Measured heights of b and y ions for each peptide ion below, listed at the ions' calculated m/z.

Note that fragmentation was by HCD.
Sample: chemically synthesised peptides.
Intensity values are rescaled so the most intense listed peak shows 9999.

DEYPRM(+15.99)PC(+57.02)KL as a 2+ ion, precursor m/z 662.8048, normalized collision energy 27
132.102/182 <y1>
245.077/9999 <b2>
260.197/3266 <y2>
404.668/234 <b6²⁺>
408.140/2368 <b3>
420.228/356 <y3>
459.238/5859 <y7²⁺>
517.280/1816 <y4>
533.210/323 <b8²⁺>
540.770/9135 <y8²⁺>
597.258/1714 <b9²⁺>
605.291/6777 <y9²⁺>
661.294/961 <b5>
664.316/420 <y5>
808.329/2749 <b6>
820.417/528 <y6>
917.470/5678 <y7>
1065.413/2654 <b8>
1080.533/666 <y8>

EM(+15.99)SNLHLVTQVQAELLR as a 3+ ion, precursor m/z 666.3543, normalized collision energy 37
175.119/3830 <y1>
277.085/590 <b2>
288.203/1532 <y2>
364.655/638 <b6²⁺>
401.287/3061 <y3>
421.197/354 <b7²⁺>
470.731/244 <b8²⁺>
478.160/137 <b4>
521.255/147 <b9²⁺>
530.330/3283 <y4>
585.285/126 <b10²⁺>
591.244/443 <b5>
601.367/9926 <y5>
703.909/110 <y12²⁺>
728.303/1315 <b6>
729.425/9999 <y6>
828.494/5366 <y7>
841.387/1010 <b7>
940.456/807 <b8>
956.552/1317 <y8>
1057.600/2362 <y9>
1156.668/1201 <y10>
1169.562/272 <b10>
1269.753/757 <y11>
1406.811/134 <y12>

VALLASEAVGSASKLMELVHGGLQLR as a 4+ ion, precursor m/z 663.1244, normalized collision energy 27
171.113/4553 <b2>
175.119/126 <y1>
284.197/4858 <b3>
288.203/42 <y2>
390.727/762 <y7²⁺>
397.281/1233 <b4>
440.262/119 <y8²⁺>
468.318/639 <b5>
496.804/160 <y9²⁺>
527.636/33 <y14³⁺>
529.346/22 <y4>
551.315/25 <y15³⁺>
555.350/59 <b6>
561.325/64 <y10²⁺>
580.326/95 <y16³⁺>
586.367/135 <y5>
599.333/433 <y17³⁺>
626.845/106 <y11²⁺>
632.356/440 <y18³⁺>
643.389/547 <y6>
656.035/820 <y19³⁺>
683.387/135 <y12²⁺>
684.393/150 <b7>
699.049/915 <y20³⁺>
728.060/4638 <y21³⁺>
747.435/95 <y13²⁺>
751.739/9999 <y22³⁺>
755.430/85 <b8>
780.448/536 <y7>
789.434/5058 <y23³⁺>
790.951/168 <y14²⁺>
826.469/149 <y15²⁺>
827.128/3623 <y24³⁺>
850.807/1293 <y25³⁺>
869.985/171 <y16²⁺>
879.516/113 <y8>
898.496/1018 <y17²⁺>
948.030/268 <y18²⁺>
983.549/209 <y19²⁺>
992.600/36 <y9>
1048.070/73 <y20²⁺>
1091.586/125 <y21²⁺>
1127.105/86 <y22²⁺>

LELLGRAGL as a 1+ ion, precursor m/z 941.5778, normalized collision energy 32
243.134/5063 <b2>
260.160/604 <y3>
356.218/5048 <b3>
469.302/635 <b4>
473.283/879 <y5>
586.367/1108 <y6>
682.425/4816 <b6>
699.451/5410 <y7>
810.483/875 <b8>
828.494/9999 <y8>

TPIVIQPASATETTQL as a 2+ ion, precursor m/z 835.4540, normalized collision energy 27
132.102/1276 <y1>
260.160/6650 <y2>
312.192/3149 <b3>
361.208/2954 <y3>
411.260/6098 <b4>
462.256/1471 <y4>
524.344/5463 <b5>
652.403/9999 <b6>
692.346/1373 <y6>
820.493/2563 <b8>
907.525/1462 <b9>
978.562/3164 <b10>
1018.505/2986 <y10>
1079.609/1362 <b11>
1208.652/2239 <b12>

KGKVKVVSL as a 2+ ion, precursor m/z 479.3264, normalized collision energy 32
132.102/2785 <y1>
186.124/1159 <b2>
219.134/9999 <y2>
271.195/114 <b5²⁺>
314.219/977 <b3>
318.202/640 <y3>
320.729/809 <b6²⁺>
370.263/3332 <b7²⁺>
386.768/257 <y7²⁺>
413.287/2055 <b4>
413.779/3088 <b8²⁺>
415.279/414 <y8²⁺>
417.271/83 <y4>
541.382/1337 <b5>
545.366/1177 <y5>
640.450/3462 <b6>
644.434/1083 <y6>
739.519/5273 <b7>
772.529/740 <y7>
826.551/710 <b8>
829.551/2956 <y8>

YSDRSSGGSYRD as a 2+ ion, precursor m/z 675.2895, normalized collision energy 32
251.103/1440 <b2>
453.209/810 <y3>
492.728/9999 <y9²⁺>
522.231/2390 <b4>
608.771/7758 <b11²⁺>
654.284/3027 <y6>
741.316/2154 <y7>
828.348/3808 <y8>
897.370/2949 <b9>
1060.433/1701 <b10>

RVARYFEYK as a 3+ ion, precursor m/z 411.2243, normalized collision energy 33
147.113/2379 <y1>
242.161/1955 <b4²⁺>
256.177/280 <b2>
310.176/1588 <y2>
323.693/1208 <b5²⁺>
327.214/473 <b3>
397.227/2785 <b6²⁺>
453.229/1201 <y6²⁺>
461.748/9999 <b7²⁺>
483.315/93 <b4>
538.282/154 <y8²⁺>
543.280/1038 <b8²⁺>
586.287/116 <y4>
646.378/94 <b5>
793.447/137 <b6>
905.452/386 <y6>
922.489/244 <b7>
976.489/61 <y7>
1075.557/52 <y8>

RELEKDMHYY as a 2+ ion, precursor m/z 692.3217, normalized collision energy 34
182.081/1958 <y1>
345.145/1340 <y2>
386.203/379 <b6²⁺>
451.724/337 <b7²⁺>
482.203/760 <y3>
520.253/9999 <b8²⁺>
528.278/1191 <b4>
601.785/4763 <b9²⁺>
613.244/565 <y4>
656.373/547 <b5>
771.400/5663 <b6>
902.440/1540 <b7>
1039.499/1069 <b8>